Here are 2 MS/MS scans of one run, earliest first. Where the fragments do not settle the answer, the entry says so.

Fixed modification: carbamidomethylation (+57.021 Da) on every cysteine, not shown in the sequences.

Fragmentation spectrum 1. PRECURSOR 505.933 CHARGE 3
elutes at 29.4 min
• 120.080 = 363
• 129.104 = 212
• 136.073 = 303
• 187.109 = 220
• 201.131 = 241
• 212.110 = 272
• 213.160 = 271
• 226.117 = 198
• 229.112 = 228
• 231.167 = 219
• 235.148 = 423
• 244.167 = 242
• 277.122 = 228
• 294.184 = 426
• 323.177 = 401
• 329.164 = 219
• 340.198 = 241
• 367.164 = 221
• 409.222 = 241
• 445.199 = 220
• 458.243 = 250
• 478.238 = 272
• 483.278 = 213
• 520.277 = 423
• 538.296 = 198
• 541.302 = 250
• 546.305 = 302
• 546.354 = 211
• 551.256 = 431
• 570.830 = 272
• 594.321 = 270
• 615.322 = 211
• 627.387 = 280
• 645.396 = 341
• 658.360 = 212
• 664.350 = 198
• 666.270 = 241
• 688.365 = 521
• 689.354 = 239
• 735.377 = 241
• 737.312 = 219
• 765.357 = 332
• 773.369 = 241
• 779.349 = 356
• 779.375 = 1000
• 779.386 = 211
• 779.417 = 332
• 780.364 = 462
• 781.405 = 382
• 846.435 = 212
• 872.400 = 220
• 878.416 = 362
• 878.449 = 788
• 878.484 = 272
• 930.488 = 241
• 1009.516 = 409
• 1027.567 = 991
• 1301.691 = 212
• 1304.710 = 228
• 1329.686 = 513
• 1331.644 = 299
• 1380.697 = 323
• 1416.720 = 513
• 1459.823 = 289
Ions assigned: none made
Interpretation: no peptide assigned

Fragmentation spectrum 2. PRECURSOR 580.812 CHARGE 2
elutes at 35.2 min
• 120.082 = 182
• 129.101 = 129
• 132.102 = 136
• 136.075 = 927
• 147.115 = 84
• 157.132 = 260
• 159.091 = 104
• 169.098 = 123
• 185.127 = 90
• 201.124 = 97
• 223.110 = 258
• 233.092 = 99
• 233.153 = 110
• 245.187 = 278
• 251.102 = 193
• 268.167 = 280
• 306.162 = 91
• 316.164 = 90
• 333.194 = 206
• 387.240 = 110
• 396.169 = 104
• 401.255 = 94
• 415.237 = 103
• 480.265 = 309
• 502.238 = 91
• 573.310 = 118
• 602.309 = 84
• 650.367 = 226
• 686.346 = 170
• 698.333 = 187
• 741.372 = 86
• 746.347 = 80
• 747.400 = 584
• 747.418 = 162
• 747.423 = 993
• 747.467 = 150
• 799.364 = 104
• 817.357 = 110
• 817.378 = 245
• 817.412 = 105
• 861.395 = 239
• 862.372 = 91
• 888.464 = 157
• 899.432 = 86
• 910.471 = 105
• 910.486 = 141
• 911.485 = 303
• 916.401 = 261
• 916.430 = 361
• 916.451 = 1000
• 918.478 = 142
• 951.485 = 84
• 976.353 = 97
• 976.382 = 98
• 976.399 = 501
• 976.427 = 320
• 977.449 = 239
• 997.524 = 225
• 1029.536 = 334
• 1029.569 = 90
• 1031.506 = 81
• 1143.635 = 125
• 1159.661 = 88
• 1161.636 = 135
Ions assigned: none made
Interpretation: none found

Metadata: Derived from Schistosoma haematobium. First in-depth proteomic characterisation of Schistosoma haematobium extracts that interact with the host: adult excretory/secretory products, adult tegument, egg excretory/secretory products and soluble egg antigens. Adult ES, tegument and egg ES were fractionated by OFFGEL electrophoresis into 24 fractions per replicate, while soluble egg antigen samples were digested in solution; numbers of replicates differ between extracts. Sample conditions: strain: Egyptian strain. The protease used was trypsin. Spectra were acquired on TripleTOF 5600.